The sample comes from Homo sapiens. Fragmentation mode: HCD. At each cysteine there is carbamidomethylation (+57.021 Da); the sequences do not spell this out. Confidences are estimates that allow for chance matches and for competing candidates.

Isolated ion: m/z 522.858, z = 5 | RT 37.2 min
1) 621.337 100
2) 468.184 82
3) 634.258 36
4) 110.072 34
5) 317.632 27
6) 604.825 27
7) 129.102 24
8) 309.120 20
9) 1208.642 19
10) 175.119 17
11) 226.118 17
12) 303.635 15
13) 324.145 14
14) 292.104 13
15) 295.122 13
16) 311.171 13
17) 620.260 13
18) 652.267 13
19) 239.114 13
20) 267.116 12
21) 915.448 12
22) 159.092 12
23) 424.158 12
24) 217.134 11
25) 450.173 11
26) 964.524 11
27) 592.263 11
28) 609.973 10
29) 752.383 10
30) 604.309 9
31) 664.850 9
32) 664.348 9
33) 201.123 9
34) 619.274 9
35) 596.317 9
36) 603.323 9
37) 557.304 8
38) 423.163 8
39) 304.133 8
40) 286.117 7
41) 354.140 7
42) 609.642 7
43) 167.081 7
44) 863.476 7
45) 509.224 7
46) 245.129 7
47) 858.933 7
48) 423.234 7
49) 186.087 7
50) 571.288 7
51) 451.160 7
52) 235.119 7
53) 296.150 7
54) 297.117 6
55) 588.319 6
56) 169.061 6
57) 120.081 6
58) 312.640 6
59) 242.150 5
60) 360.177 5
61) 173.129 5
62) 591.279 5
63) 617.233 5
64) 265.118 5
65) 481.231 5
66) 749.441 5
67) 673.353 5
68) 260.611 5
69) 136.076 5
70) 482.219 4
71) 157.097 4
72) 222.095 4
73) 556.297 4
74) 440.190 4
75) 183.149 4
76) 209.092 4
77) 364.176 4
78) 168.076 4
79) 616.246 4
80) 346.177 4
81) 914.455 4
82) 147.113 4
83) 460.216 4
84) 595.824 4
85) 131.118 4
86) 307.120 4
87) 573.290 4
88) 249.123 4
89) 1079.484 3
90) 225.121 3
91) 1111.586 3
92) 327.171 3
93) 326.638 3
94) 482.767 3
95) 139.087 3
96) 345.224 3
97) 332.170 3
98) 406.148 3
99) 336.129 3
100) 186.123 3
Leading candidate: HTDNPSIQGQWHPFTNKPTTFR via the M+1 peak (90%)
Modified residues: none
Elemental formula: C117H169N35O34
Share of listed intensity explained: 62%
Backbone bonds with an ion: 13 of 21
Protein match: Large ribosomal subunit protein mL43 (MRPL43, Q8N983)
Protein positions: 120-141
Neutral mass: 2609.254 Da (M+1 peak)
Peak assignments:
175.119: y1
423.234: y3
621.337: y5
311.171: y5++
863.476: y7
964.524: y8
482.767: y8++
1111.586: y9
556.297: y9++
1208.642: y10
604.825: y10++
673.353: y11++
858.933: y14++
239.114: b2
354.140: b3
468.184: b4
652.267: b6
326.638: b6++
603.323: y5-H2O
604.309: y5-NH3
595.824: y10-H2O++
596.317: y10-NH3++
664.348: y11-H2O++
914.455: y15-NH3++
336.129: b3-H2O
450.173: b4-H2O
451.160: b4-NH3
634.258: b6-H2O
317.632: b6-H2O++
440.190: a4
173.129: int(SI-CO)
186.087: int(QG)
201.123: int(SI)
217.134: int(PF-CO)
235.119: int(HP)
242.150: int(IQ)
245.129: int(PF)
249.123: int(FT)
296.150: int(WH-CO)
324.145: int(WH)
346.177: int(PFT)
460.216: int(PFTN)
509.224: int(GQWH)
110.072: imm(H)
120.081: imm(F)
159.092: imm(W)
664.850: y11-H2O++ isotope